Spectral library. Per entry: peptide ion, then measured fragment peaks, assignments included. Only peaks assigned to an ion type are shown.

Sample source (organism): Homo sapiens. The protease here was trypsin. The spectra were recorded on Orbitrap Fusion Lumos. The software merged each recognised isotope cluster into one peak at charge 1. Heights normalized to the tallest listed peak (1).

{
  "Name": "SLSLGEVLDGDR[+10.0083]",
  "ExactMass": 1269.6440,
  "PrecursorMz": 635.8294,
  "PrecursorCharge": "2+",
  "msms": [[173.13, 0.50, "a2"], [185.13, 0.17, "y1"], [201.12, 0.39, "b2"], [270.14, 0.25, "b3-H2O"], [288.16, 0.13, "b3"], [357.18, 0.18, "y3"], [526.76, 0.07, "y10-H2O++"], [585.29, 0.18, "y5"], [684.36, 0.22, "y6"], [813.40, 0.16, "y7"], [870.42, 1.00, "y8"], [983.51, 0.31, "y9"], [1070.54, 0.60, "y10"]]
}
Confidence: 99%

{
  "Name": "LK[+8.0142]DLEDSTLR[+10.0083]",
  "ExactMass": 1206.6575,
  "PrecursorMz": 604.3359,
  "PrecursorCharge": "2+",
  "msms": [[185.13, 0.03, "y1"], [250.20, 0.06, "b2"], [365.23, 0.04, "b3"], [486.29, 0.05, "y4"], [601.32, 0.04, "y5"], [722.38, 0.02, "b6"], [730.36, 0.11, "y6"], [843.45, 0.12, "y7"], [958.47, 0.63, "y8"], [1094.58, 0.22, "y9"], [1207.66, 1.00, "p"]]
}
Confidence: 99%

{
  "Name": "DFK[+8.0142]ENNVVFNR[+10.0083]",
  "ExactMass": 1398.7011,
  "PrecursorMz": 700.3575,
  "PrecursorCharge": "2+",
  "msms": [[120.08, 0.05, "immonium F"], [185.13, 0.07, "y1"], [235.11, 0.08, "a2"], [299.17, 0.05, "y2"], [446.24, 0.18, "y3"], [510.25, 0.05, "b4-H2O"], [528.25, 0.14, "b4"], [545.30, 0.25, "y4"], [642.29, 0.05, "b5"], [644.37, 0.09, "y5"], [758.41, 0.13, "y6"], [872.46, 0.50, "y7"], [1001.50, 1.00, "y8"], [1137.61, 0.64, "y9"], [1284.68, 0.53, "y10"]]
}
Confidence: 99%

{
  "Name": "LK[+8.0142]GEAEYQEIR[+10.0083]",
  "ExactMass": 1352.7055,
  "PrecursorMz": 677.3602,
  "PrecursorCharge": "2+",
  "msms": [[136.08, 0.02, "immonium Y"], [250.20, 0.04, "b2"], [298.21, 0.02, "y2"], [718.37, 0.04, "y5"], [847.42, 0.02, "y6"], [918.46, 0.05, "y7"], [1047.49, 0.02, "y8"], [1104.52, 0.65, "y9"], [1240.63, 0.19, "y10"], [1353.70, 1.00, "p"]]
}
Confidence: 99%

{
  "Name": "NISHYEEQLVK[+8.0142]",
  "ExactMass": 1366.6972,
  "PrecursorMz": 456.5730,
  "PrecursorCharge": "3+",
  "msms": [[110.07, 0.13, "immonium H"], [136.08, 0.67, "immonium Y"], [137.12, 0.62, "y1-H2O"], [155.13, 0.37, "y1"], [200.14, 0.48, "a2"], [254.20, 0.20, "y2"], [297.16, 0.10, "b3-H2O"], [367.28, 0.14, "y3"], [478.31, 0.10, "y4-NH3"], [495.34, 0.10, "y4"], [624.38, 0.11, "y5"], [753.43, 0.12, "y6"], [916.49, 0.50, "y7"], [1053.55, 0.25, "y8"], [1122.57, 0.22, "y9-H2O"], [1140.58, 1.00, "y9"]]
}
Confidence: 99%